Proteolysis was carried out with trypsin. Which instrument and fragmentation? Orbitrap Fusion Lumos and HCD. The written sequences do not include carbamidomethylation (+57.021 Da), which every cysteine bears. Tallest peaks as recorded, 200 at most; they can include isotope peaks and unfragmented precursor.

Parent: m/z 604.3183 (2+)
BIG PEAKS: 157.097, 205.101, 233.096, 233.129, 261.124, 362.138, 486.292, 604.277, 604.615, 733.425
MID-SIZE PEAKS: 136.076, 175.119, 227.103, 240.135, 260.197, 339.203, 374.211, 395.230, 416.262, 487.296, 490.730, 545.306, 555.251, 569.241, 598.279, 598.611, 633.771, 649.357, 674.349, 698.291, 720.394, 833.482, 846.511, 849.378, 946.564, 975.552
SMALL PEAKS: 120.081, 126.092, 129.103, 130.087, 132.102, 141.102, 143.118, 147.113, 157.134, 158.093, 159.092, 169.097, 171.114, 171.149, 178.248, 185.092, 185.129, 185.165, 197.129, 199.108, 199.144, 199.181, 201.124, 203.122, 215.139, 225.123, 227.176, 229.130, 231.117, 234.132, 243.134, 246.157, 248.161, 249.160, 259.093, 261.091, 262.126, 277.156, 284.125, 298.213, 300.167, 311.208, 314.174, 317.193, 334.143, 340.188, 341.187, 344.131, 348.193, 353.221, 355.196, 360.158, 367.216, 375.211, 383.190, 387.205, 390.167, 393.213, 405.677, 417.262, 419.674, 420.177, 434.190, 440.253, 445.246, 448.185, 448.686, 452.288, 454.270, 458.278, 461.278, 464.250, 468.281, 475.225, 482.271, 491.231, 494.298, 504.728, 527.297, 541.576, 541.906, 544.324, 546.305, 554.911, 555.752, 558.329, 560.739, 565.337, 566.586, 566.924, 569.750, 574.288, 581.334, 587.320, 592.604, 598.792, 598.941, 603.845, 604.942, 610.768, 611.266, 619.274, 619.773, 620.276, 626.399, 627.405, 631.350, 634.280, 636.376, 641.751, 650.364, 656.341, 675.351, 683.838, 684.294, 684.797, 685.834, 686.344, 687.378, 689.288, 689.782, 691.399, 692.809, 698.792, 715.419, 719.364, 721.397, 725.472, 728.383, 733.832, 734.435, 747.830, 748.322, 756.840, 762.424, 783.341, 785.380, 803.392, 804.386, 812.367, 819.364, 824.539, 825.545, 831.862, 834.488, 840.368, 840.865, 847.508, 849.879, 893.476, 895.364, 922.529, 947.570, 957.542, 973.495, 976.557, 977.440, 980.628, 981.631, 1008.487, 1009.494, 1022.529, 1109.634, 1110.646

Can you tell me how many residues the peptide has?
It has 11 residues.

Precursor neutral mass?
Subtract 1.00728 from the m/z and multiply the result by 2: 1206.622 Da.

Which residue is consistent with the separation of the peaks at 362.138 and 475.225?
A difference of 113.087 is observed; it matches leucine or isoleucine (L/I), residue mass 113.084.

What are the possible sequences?
* TMELPAAVFTK (90%)

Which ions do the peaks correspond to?
147.113,y(1) +K
248.161,y(2) +T
395.230,y(3) +F
494.298,y(4) +V
565.337,y(5) +A
636.376,y(6) +A
733.425,y(7) +P
367.216,y(7)^2
846.511,y(8) +L
975.552,y(9) +E
233.096,b(2) +TM
362.138,b(3) +E
475.225,b(4) +L
129.103,y(1)-18
130.087,y(1)-17
715.419,y(7)-18
957.542,y(9)-18
344.131,b(3)-18
205.101,a(2)
334.143,a(3)
240.135,internal PAA
339.203,internal PAAV
340.188,internal ELP
348.193,internal VFT
353.221,internal LPAA
587.320,internal PAAVFT
120.081,immonium F
734.435,y(7) 13C
847.508,y(8) 13C
976.557,y(9) 13C

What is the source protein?
SLH domain-containing protein (Moth_0188, Q2RM16), residues 416 to 426; number of other genes with the same peptide: 2.

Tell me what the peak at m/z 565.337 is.
The identity of the m/z 565.337 peak is y(5): the last 5 residues (AVFTK), charge 1+.

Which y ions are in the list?
y1, y2, y3, y4, y5, y6, y7, y8 and y9.

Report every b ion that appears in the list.
b2, b3 and b4.